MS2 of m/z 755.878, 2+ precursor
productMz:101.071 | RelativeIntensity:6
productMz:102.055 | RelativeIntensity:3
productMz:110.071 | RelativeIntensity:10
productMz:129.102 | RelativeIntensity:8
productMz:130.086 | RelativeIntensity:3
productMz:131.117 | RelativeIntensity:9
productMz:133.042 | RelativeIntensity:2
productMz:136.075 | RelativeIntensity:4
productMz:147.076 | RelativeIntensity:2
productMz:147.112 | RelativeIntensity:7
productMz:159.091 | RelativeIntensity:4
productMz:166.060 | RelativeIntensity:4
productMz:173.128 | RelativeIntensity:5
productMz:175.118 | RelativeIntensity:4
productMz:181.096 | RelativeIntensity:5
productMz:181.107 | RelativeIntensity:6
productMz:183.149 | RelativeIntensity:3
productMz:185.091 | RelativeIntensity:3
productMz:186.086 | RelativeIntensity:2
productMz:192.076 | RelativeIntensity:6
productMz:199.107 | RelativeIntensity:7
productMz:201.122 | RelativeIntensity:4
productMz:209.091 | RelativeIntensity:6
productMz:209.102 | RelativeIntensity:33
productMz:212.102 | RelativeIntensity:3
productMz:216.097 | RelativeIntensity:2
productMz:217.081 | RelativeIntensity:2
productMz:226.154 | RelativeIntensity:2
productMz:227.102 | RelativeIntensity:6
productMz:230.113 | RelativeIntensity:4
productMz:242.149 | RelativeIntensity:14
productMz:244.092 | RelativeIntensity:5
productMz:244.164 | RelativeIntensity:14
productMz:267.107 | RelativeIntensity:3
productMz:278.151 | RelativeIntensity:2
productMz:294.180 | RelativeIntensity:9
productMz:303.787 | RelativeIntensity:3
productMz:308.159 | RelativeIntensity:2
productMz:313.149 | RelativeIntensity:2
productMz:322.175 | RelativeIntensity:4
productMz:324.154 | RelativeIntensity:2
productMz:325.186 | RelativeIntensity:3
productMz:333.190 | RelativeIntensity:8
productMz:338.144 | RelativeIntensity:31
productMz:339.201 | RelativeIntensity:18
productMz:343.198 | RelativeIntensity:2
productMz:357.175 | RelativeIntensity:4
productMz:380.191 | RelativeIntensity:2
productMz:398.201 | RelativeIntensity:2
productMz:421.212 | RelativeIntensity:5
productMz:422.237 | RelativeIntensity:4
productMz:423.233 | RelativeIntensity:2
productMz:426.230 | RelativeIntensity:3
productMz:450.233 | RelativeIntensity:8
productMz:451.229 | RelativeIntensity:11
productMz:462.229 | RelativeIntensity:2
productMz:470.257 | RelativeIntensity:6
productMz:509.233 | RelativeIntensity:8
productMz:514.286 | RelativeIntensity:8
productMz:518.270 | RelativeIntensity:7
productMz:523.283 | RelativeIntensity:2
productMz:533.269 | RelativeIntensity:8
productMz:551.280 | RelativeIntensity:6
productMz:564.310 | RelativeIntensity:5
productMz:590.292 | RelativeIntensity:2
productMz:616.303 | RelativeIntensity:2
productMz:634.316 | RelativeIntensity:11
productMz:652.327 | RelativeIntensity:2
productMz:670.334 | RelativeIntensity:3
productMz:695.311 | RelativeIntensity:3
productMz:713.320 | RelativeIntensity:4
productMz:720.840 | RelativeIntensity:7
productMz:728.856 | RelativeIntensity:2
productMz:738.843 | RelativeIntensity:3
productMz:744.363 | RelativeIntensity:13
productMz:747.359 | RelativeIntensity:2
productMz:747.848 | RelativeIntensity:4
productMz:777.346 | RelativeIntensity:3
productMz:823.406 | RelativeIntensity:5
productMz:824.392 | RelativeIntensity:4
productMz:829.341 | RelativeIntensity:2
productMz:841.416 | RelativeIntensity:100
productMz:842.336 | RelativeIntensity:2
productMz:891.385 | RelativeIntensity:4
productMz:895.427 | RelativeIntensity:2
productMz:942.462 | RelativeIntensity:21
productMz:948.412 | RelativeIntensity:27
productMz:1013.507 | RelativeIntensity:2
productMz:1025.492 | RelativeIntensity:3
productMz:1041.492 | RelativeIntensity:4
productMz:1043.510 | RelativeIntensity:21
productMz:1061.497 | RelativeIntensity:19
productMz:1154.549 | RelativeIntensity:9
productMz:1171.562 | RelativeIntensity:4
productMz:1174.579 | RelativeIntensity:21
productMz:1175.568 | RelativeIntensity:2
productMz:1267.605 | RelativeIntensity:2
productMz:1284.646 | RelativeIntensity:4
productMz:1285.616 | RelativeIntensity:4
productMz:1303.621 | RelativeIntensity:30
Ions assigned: {"y1 +K": 147.112, "y2 +W": 333.190, "y4 +GQ": 518.270, "y6 +PE": 744.363, "y7 +P": 841.416, "y7^2": 421.212, "y8 +T": 942.462, "y9 +T": 1043.510, "y10 +Q": 1171.562, "y11 +L": 1284.646, "b2 +EP": 227.102, "b6": 670.334, "y1-H2O": 129.102, "y1-NH3": 130.086, "y7-H2O": 823.406, "y7-NH3": 824.392, "y9-H2O": 1025.492, "y10-NH3": 1154.549, "y11-NH3^2": 634.316, "b2-H2O": 209.091, "b3-H2O": 322.175, "b4-H2O": 450.233, "b5-H2O": 551.280, "b6-H2O": 652.327, "a1": 102.055, "a2": 199.107, "parent-NH3^2": 747.359, "internal PPE": 324.154, "internal LQT-H2O": 325.186, "internal PLQ": 339.201, "internal LQT": 343.198, "internal PPEGQ": 509.233, "internal PPEGQW": 695.311, "Imm-Q": 101.071, "Imm-W": 159.091}
Assignment: EPLQTTPPEGQWK, probability 0.99
Modifications: none
Calculated monoisotopic mass: 1509.7464 Da
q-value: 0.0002
Protein: NADH dehydrogenase [ubiquinone] 1 alpha subcomplex subunit 5-like (LOC116286644, A0A6P8H8H6)
Residues: 101-113
Precursor neutral mass: 1509.741 Da
Specificity: one end was not made by the enzyme
Residues the ladder does not order: E1-P2, P8-E9, G10-Q11

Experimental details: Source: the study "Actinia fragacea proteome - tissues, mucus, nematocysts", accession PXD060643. Organism(s): Actinia fragacea. The sample: extract: SDT buffer protein extract, trypsin digest. Digestion protease: trypsin. Spectra were acquired by HCD fragmentation; the instrument was Q Exactive HF.